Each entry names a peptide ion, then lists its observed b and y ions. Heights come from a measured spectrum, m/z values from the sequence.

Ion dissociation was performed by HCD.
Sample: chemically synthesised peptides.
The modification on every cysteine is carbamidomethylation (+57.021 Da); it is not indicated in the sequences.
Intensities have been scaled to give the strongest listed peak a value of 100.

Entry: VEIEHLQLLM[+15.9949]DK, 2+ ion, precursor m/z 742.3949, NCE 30
- 147.113	23 = y1
- 229.118	100 = b2
- 262.140	22 = y2
- 342.202	20 = b3
- 409.175	39 = y3
- 425.227	4 = b7 2+
- 471.245	9 = b4
- 481.769	3 = b8 2+
- 507.276	48 = y8 2+
- 522.259	24 = y4
- 571.797	19 = y9 2+
- 608.304	38 = b5
- 628.339	49 = y10 2+
- 635.343	25 = y5
- 692.861	24 = y11 2+
- 721.388	34 = b6
- 763.402	30 = y6
- 849.446	35 = b7
- 876.486	41 = y7
- 962.531	37 = b8
- 1013.545	38 = y8
- 1075.615	19 = b9
- 1142.587	23 = y9
- 1255.672	13 = y10
- 1337.677	5 = b11
- 1384.714	1 = y11

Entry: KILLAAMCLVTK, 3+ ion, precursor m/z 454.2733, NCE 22
- 147.113	8 = y1
- 230.660	2 = y4 2+
- 248.160	16 = y2
- 270.199	4 = b5 2+
- 305.718	4 = b6 2+
- 310.675	15 = y5 2+
- 347.229	15 = y3
- 355.270	6 = b3
- 371.238	3 = b7 2+
- 376.196	36 = y6 2+
- 411.714	16 = y7 2+
- 447.233	3 = y8 2+
- 451.254	4 = b8 2+
- 460.313	25 = y4
- 468.354	27 = b4
- 507.796	2 = b9 2+
- 539.392	62 = b5
- 607.854	3 = b11 2+
- 610.429	88 = b6
- 620.344	100 = y5
- 741.469	13 = b7
- 751.384	51 = y6
- 822.421	20 = y7
- 893.458	3 = y8
- 901.500	5 = b8
- 1014.584	4 = b9

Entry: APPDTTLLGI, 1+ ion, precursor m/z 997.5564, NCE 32
- 169.097	48 = b2
- 189.123	2 = y2
- 266.150	6 = b3
- 302.207	4 = y3
- 381.177	13 = b4
- 415.292	3 = y4
- 482.225	18 = b5
- 583.272	32 = b6
- 696.356	100 = b7
- 809.440	79 = b8
- 829.467	7 = y8
- 866.462	18 = b9
- 926.519	66 = y9

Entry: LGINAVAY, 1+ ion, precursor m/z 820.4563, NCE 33
- 171.113	27 = b2
- 182.081	5 = y1
- 253.118	11 = y2
- 284.197	16 = b3
- 352.187	2 = y3
- 398.240	60 = b4
- 469.277	100 = b5
- 568.345	35 = b6
- 639.382	13 = b7

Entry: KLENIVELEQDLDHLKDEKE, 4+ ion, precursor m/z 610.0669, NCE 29
- 148.060	96 = y1
- 242.186	9 = b2
- 276.155	9 = y2
- 349.216	13 = b6 2+
- 371.229	4 = b3
- 405.198	20 = y3
- 413.737	7 = b7 2+
- 449.735	4 = y7 2+
- 457.225	4 = y11 3+
- 485.272	20 = b4
- 507.249	4 = y8 2+
- 520.225	15 = y4
- 537.934	11 = y13 3+
- 563.791	4 = y9 2+
- 598.356	100 = b5
- 621.304	24 = y10 2+
- 648.320	9 = y5
- 678.357	4 = b17 3+
- 685.333	41 = y11 2+
- 697.424	22 = b6
- 732.694	17 = y18 3+
- 749.855	48 = y12 2+
- 770.399	9 = b13 2+
- 806.397	35 = y13 2+
- 826.467	43 = b7
- 870.918	57 = y14 2+
- 898.463	7 = y7
- 920.452	7 = y15 2+
- 939.551	9 = b8

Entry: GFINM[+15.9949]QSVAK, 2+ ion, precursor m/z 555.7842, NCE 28
- 147.113	18 = y1
- 205.097	34 = b2
- 218.150	23 = y2
- 317.218	6 = y3
- 318.181	13 = b3
- 340.176	1 = y6 2+
- 397.197	12 = y7 2+
- 404.250	10 = y4
- 432.224	2 = b4
- 453.739	58 = y8 2+
- 527.273	7 = y9 2+
- 532.309	13 = y5
- 579.260	1 = b5
- 679.344	38 = y6
- 793.387	100 = y7
- 893.419	1 = b8
- 906.471	36 = y8

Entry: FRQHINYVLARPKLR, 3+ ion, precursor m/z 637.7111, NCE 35
- 175.119	89 = y1
- 257.179	2 = y4 2+
- 285.151	9 = b4 2+
- 288.203	5 = y2
- 304.177	25 = b2
- 335.230	3 = y5 2+
- 341.693	11 = b5 2+
- 370.748	6 = y6 2+
- 398.714	100 = b6 2+
- 427.290	4 = y7 2+
- 432.235	6 = b3
- 476.824	4 = y8 2+
- 480.246	71 = b7 2+
- 513.351	53 = y4
- 529.780	23 = b8 2+
- 558.356	10 = y9 2+
- 569.294	46 = b4
- 586.322	6 = b9 2+
- 615.378	41 = y10 2+
- 621.841	2 = b10 2+
- 671.919	44 = y11 2+
- 682.378	12 = b5
- 699.891	19 = b11 2+
- 740.449	46 = y12 2+
- 804.478	59 = y13 2+
- 812.465	22 = b13 2+
- 853.573	5 = y7
- 869.007	23 = b14 2+
- 959.485	12 = b7
- 1058.553	6 = b8
- 1171.637	2 = b9
- 1229.748	2 = y10

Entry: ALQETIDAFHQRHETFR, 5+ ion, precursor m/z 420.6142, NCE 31
- 175.119	14 = y1
- 185.128	15 = b2
- 313.187	13 = b3
- 322.187	3 = y2
- 345.172	6 = y5 2+
- 370.857	36 = y8 3+
- 419.879	29 = y9 3+
- 423.235	21 = y3
- 442.230	9 = b4
- 443.558	34 = y10 3+
- 481.901	100 = y11 3+
- 487.252	48 = y7 2+
- 519.595	13 = y12 3+
- 543.277	8 = b5
- 552.278	10 = y4
- 553.278	4 = y13 3+
- 555.781	77 = y8 2+
- 629.315	46 = y9 2+
- 664.834	28 = y10 2+
- 689.337	10 = y5
- 722.347	54 = y11 2+
- 778.889	3 = y12 2+
- 829.413	1 = y13 2+

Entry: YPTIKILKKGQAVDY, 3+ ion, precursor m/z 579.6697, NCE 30
- 182.081	91 = y1
- 261.123	22 = b2
- 297.108	85 = y2
- 362.171	11 = b3
- 396.177	3 = y3
- 475.255	5 = b4
- 511.287	2 = y9 2+
- 543.358	2 = b9 2+
- 603.350	7 = b5
- 631.877	9 = y11 2+
- 635.898	5 = b11 2+
- 671.416	16 = b12 2+
- 688.419	12 = y12 2+
- 716.434	8 = b6
- 720.951	62 = b13 2+
- 738.943	53 = y13 2+
- 778.464	80 = b14 2+
- 780.389	5 = y7
- 787.469	100 = y14 2+
- 829.518	5 = b7
- 908.484	7 = y8
- 1021.568	7 = y9
- 1134.652	4 = y10
- 1262.747	2 = y11

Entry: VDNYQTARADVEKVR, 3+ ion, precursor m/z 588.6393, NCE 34
- 175.119	24 = y1
- 215.103	23 = b2
- 274.187	3 = y2
- 315.700	2 = y5 2+
- 329.146	11 = b3
- 402.282	13 = y3
- 486.783	4 = y8 2+
- 492.209	1 = b4
- 522.301	10 = y9 2+
- 531.325	5 = y4
- 572.825	37 = y10 2+
- 630.393	18 = y5
- 636.855	48 = y11 2+
- 718.386	38 = y12 2+
- 745.420	3 = y6
- 775.408	83 = y13 2+
- 816.457	7 = y7
- 832.921	100 = y14 2+

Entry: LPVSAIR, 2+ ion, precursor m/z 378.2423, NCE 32
- 175.119	12 = y1
- 211.144	7 = b2
- 288.203	2 = y2
- 321.700	32 = y6 2+
- 359.240	6 = y3
- 446.272	100 = y4
- 545.341	74 = y5
- 642.393	41 = y6

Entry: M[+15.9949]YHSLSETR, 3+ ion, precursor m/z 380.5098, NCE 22
- 175.119	3 = y1
- 246.624	13 = y4 2+
- 268.102	2 = b4 2+
- 276.167	36 = y2
- 303.166	2 = y5 2+
- 324.644	2 = b5 2+
- 368.160	3 = b6 2+
- 405.209	34 = y3
- 415.212	6 = y7 2+
- 448.165	3 = b3
- 492.241	100 = y4
- 496.743	10 = y8 2+
- 535.197	5 = b4
- 605.325	4 = y5
- 648.281	2 = b5
- 692.357	4 = y6